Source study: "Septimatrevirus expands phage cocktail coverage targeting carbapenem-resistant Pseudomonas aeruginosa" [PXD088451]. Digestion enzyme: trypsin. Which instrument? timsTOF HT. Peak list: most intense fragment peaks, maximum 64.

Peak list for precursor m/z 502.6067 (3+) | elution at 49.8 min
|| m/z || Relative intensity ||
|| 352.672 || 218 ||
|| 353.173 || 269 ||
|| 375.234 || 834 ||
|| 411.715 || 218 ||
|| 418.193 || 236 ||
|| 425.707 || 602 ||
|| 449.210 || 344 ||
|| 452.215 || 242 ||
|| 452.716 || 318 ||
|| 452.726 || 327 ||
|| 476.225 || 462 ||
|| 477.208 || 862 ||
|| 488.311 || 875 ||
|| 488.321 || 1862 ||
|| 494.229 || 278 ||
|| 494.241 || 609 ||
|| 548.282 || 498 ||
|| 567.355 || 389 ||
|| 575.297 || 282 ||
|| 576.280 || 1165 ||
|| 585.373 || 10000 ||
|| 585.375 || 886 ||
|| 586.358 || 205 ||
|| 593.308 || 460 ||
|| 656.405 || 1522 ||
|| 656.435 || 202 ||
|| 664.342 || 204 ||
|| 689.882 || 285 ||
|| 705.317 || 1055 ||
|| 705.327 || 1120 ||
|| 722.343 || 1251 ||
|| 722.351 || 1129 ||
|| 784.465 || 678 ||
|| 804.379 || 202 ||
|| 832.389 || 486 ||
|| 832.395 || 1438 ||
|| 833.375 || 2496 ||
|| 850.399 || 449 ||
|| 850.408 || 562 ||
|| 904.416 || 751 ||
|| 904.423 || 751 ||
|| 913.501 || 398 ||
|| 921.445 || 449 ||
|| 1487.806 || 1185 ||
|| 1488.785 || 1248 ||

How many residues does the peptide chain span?
Length: 13 residues.

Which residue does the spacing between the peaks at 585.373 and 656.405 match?
Taking the difference yields 71.032, in agreement with alanine (A), residue mass 71.037.

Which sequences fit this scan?
QEVHVEQAPLLSR
Estimated confidence: 99%
Also possible: n/a

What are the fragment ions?
ion	m/z
b6-H2O 2+	352.672
y3	375.234
b7 2+	425.707
b8-H2O 2+	452.215
b8-NH3 2+	452.716
b4-H2O	476.225
b4-NH3	477.208
y4	488.321
b4	494.241
y5-H2O	567.355
b5-H2O	575.297
b5-NH3	576.280
y5	585.373
b5	593.308
y6	656.405
b6-NH3	705.317
b6	722.343
y7	784.465
b7-H2O	832.395
b7-NH3	833.375
b7	850.408
b8-NH3	904.416
y8	913.501
b8	921.445